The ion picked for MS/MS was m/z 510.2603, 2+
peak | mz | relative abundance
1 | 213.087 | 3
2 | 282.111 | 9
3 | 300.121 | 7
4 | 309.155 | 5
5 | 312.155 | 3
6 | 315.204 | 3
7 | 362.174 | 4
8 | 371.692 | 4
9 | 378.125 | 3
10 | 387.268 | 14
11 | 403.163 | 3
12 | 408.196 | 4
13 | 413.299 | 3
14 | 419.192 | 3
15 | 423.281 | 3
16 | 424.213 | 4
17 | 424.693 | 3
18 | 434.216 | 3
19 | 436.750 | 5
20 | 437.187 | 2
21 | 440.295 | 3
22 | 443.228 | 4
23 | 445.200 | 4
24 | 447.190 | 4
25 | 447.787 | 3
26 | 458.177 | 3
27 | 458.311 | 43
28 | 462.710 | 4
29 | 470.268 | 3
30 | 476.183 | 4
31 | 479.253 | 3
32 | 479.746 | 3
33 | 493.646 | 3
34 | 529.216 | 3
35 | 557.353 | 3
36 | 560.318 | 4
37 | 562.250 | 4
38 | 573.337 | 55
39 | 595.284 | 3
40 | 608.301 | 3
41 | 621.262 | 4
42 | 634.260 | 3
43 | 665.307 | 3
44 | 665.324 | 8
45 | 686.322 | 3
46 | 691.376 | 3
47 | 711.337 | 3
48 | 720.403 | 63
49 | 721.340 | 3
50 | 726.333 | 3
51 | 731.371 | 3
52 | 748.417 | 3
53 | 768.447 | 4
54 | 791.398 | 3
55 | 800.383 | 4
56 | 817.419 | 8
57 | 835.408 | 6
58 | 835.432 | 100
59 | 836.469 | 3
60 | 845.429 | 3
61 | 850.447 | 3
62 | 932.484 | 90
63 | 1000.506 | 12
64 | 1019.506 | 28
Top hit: SPDFDALVR 99%
Chemical formula: C45H70N12O15
Precursor error: -2.3 ppm
Cleavages seen: 6 of 8
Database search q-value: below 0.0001
From protein: Dihydrodipicolinate synthase family protein (BruAb2_0940, F8WJU9)
Species: Brucella abortus
Precursor neutral mass: 1018.506 Da
Ion assignments:
387.268 y3
458.311 y4
573.337 y5
720.403 y6
835.432 y7
932.484 y8
300.121 b3
447.190 b4
817.419 y7-H2O
282.111 b3-H2O
419.192 a4
213.087 int. PD

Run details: Sampled organism(s): Brucella abortus. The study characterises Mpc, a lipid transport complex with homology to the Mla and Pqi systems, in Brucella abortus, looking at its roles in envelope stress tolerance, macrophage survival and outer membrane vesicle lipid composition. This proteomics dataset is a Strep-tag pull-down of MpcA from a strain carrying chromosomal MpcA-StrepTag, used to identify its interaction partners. Recorded for this sample: material: cell lysate; extract: Strep-tag affinity pull-down of MpcA (MagStrep XT beads). Proteins were cut into peptides with trypsin. The spectra were recorded on timsTOF Pro.